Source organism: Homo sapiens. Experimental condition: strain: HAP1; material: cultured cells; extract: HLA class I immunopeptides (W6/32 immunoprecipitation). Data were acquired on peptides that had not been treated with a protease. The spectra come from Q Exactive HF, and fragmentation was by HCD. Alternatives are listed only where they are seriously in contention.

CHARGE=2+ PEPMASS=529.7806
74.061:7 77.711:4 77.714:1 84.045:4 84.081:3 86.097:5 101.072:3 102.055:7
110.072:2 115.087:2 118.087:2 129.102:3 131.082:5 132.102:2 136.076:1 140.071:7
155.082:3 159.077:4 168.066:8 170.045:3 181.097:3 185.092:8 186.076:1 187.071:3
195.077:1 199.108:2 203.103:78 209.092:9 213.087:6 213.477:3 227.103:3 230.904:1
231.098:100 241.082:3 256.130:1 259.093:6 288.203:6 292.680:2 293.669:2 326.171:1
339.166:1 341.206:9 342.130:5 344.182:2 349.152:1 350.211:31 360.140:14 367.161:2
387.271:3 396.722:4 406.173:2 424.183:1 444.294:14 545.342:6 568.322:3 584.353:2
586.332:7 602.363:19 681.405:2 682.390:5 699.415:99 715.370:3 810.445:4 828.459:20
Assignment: TEEPGTGVRL
Posterior probability: 99%
PTMs: none | Molecular formula: C44H75N13O17 | Precursor mass error: +5.9 ppm | Matched intensity: 85% | Backbone bonds with an ion: 8 of 9 | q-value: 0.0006 | From protein: Protein fuzzy homolog (FUZ, Q9BT04) | Location: 371-380 | Taxon: Homo sapiens | Precursor neutral mass: 1057.547 Da
Annotation:
y1+ 132.102
y2+ 288.203
y3+ 387.271
y4+ 444.294
y5+ 545.342
y6+ 602.363
y7+ 699.415
y7++ 350.211
y8+ 828.459
b2+ 231.098
b3+ 360.140
y6-H2O+ 584.353
y6-H2O++ 292.680
y7-H2O+ 681.405
y7-NH3+ 682.390
y7-H2O++ 341.206
y8-H2O+ 810.445
b2-H2O+ 213.087
b3-H2O+ 342.130
a1+ 74.061
a2+ 203.103
int GT-CO 131.082
int PG 155.082
int GT 159.077
int EP-CO 199.108
int EP-H2O 209.092
int EP 227.103
int EE-H2O 241.082
int PGT 256.130
int EE 259.093
int PGTGVR 568.322
imm. E-H2O 84.045
imm. L/I 86.097
imm. E 102.055